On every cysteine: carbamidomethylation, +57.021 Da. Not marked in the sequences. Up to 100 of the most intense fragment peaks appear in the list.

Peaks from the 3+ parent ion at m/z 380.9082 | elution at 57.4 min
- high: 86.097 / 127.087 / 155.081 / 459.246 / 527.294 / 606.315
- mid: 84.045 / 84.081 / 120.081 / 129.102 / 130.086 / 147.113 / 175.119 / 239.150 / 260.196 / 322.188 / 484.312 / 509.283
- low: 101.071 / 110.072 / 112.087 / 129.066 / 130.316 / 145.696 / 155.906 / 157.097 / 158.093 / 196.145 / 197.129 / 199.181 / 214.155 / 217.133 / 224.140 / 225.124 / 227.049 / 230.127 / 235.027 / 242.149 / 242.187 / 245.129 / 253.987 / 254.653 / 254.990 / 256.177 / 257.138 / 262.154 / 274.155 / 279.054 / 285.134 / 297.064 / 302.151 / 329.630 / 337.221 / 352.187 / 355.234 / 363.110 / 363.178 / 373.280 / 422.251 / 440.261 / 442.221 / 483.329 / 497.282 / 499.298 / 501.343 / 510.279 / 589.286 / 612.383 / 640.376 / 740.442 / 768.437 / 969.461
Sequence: VRPSSIQIIK, probability 99%
Modified residues: none; Molecular formula: C51H93N15O14; Monoisotopic mass: 1139.7026 Da; Share of listed intensity explained: 56%; Cleavages seen: 7 of 9; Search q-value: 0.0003; Neutral mass: 1139.703 Da; Order not shown by the fragments: V1-R2, P3-S4
Assignments: 147.113 y(1) | 260.196 y(2) | 373.280 y(3) | 501.343 y(4) | 256.177 b(2) | 440.261 b(4) | 527.294 b(5) | 640.376 b(6) | 768.437 b(7) | 129.102 y(1)-18 | 130.086 y(1)-17 | 242.187 y(2)-18 | 483.329 y(4)-18 | 484.312 y(4)-17 | 239.150 b(2)-17 | 120.081 b(2)-17^2+ | 422.251 b(4)-18 | 509.283 b(5)-18 | 499.298 a(5) | 612.383 a(6) | 740.442 a(7) | 214.155 int. IQ-28 | 242.149 int. IQ | 355.234 int. IQI | 84.045 imm Q-17 | 84.081 imm K-17 | 86.097 imm L/I | 101.071 imm Q | 112.087 imm R-17

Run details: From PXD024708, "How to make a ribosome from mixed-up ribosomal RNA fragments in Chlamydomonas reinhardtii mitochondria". The sample was taken from Chlamydomonas reinhardtii. Proteins were digested with trypsin. Spectra from Q Exactive.